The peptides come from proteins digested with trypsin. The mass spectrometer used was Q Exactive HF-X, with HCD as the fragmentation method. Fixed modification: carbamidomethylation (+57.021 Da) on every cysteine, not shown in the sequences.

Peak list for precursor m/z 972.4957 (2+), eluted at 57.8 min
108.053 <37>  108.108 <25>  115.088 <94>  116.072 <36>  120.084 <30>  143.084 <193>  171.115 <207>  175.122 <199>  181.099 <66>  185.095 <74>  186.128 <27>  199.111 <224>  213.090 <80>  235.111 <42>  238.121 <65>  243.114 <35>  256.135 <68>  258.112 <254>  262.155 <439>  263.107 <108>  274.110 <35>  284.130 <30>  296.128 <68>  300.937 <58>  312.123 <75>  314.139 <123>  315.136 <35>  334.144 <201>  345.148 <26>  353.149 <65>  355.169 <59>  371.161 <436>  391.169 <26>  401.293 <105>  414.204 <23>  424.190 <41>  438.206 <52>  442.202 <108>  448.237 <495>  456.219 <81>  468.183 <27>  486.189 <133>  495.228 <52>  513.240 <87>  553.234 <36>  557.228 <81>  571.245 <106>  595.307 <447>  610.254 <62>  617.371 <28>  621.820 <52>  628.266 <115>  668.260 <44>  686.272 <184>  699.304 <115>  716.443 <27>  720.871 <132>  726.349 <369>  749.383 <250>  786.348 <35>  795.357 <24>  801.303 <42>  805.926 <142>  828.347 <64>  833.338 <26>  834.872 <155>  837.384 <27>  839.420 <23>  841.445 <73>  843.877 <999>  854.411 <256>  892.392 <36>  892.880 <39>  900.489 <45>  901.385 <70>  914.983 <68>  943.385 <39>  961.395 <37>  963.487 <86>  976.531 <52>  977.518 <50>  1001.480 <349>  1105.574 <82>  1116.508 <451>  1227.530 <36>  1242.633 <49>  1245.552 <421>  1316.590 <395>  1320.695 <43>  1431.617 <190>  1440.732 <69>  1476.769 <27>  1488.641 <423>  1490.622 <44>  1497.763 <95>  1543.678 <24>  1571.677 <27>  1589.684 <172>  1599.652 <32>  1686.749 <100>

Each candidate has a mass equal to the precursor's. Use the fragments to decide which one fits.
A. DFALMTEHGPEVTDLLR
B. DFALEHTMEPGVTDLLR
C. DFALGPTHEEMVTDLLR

DFALGPTHEEMVTDLLR (C). Counting the matched b and y ions gives 12 for A, 12 for B and 18 for C.

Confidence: 99%
Interpreted peaks:
749.383	y13++
334.144	b3+
175.122	y1+
805.926	y14++
720.871	y12++
263.107	b2+
401.293	y3+
1497.763	y13+
963.487	prec-H2O++
1105.574	y9+
841.445	y15++
1440.732	y12+
914.983	y16++
621.820	y10++
976.531	y8+
1242.633	y10+
235.111	a2+
120.084	imm. F
617.371	y5+
716.443	y6+
839.420	b8+
Probably co-isolated: AADPTGDAEDFQMFWSR/2 at m/z 972.43, with b2+ 143.084, b3+ 258.112, y2+ 262.155, b4+ 355.169, y3+ 448.237, b6+ 513.240, y4+ 595.307, b7+ 628.266, b8+ 699.304, y5+ 726.349, b9+ 828.347, y6+ 854.411, y7+ 1001.480, y8+ 1116.508, y9+ 1245.552, y10+ 1316.590, y11+ 1431.617, y12+ 1488.641, y13+ 1589.684, y14+ 1686.749